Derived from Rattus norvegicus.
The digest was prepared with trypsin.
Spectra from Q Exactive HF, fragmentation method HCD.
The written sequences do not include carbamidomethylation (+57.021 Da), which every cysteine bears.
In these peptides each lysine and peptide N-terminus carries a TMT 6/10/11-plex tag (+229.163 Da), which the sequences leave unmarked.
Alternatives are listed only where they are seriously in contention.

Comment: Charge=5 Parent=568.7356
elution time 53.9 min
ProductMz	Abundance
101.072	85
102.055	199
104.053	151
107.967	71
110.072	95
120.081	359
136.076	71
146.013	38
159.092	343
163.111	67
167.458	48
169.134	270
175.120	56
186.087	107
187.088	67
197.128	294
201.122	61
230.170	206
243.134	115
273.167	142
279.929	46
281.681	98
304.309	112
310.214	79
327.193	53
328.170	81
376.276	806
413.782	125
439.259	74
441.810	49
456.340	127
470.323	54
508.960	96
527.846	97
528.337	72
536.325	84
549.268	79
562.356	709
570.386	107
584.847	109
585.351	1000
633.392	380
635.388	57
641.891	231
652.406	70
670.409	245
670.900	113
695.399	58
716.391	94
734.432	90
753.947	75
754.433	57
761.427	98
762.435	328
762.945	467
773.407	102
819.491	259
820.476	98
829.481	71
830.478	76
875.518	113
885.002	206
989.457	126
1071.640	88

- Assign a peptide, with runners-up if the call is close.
  AKPALDDLGQGLMPVLEAWK - 0.99

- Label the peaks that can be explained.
  376.276 = y1, 562.356 = y2, 281.681 = y2 2+, 633.392 = y3, 762.435 = y4, 875.518 = y5, 1071.640 = y7, 536.325 = y7 2+, 413.782 = b4 2+, 470.323 = b5 2+, 585.351 = b7 2+, 641.891 = b8 2+, 670.409 = b9 2+, 734.432 = b10 2+, 762.945 = b11 2+, 819.491 = b12 2+, 885.002 = b13 2+, 273.167 = y2-NH3 2+, 754.433 = b11-NH3 2+, 169.134 = PV-CO internal, 186.087 = GQ internal, 197.128 = PV internal, 243.134 = LE internal, 310.214 = PVL internal, 328.170 = MPV internal, 101.072 = imm Q, 102.055 = imm E, 104.053 = imm M, 159.092 = imm W, 230.170 = tag ion